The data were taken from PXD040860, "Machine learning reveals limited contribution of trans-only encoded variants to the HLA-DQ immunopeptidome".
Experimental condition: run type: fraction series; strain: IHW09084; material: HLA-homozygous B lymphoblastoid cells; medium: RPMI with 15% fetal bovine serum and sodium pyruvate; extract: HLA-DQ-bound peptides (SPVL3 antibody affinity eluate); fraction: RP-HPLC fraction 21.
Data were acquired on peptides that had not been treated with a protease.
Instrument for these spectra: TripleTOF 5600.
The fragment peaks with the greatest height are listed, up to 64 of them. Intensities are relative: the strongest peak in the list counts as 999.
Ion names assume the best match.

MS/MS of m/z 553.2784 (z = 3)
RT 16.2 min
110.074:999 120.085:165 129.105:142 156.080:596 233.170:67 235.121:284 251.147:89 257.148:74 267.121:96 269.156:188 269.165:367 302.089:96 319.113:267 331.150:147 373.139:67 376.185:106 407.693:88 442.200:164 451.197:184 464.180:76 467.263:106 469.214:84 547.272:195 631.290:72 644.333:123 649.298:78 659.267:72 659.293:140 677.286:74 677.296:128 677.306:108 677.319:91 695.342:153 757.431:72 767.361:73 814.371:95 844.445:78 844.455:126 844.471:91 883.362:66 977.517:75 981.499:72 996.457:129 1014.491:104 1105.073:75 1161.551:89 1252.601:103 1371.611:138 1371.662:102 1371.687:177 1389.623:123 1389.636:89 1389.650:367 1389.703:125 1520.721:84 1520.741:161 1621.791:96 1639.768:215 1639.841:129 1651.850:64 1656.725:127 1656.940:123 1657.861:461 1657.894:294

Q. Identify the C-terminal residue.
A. Histidine, symbol H.

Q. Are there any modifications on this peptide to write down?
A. No.

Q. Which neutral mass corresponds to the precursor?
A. Using (m/z − 1.00728) × 3, the mass is 1656.813 Da.

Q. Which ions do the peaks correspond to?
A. 269.165: y(2), 644.333: y(5), 757.431: y(6), 844.455: y(7), 981.499: y(8), 1520.741: y(13), 235.121: b(2), 677.296: b(6), 814.371: b(7), 451.197: b(8)^2+, 1014.491: b(9), 1161.551: b(10), 1389.650: b(12), 695.342: b(12)^2+, 331.150: b(3)-18, 659.293: b(6)-18, 442.200: b(8)-18^2+, 996.457: b(9)-18, 1371.662: b(12)-18, 547.272: precursor-18^3+, 376.185: internal FLD, 677.306: internal PNQEAH, 110.074: imm. H

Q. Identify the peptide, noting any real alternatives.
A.
* HPNQEAHSLFLDIH, 0.99

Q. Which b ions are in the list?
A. b2, b6, b7, b8, b9, b10 and b12.

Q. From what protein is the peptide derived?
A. Scavenger receptor class B member 1 (SCARB1, Q8WTV0), residues 362 to 375.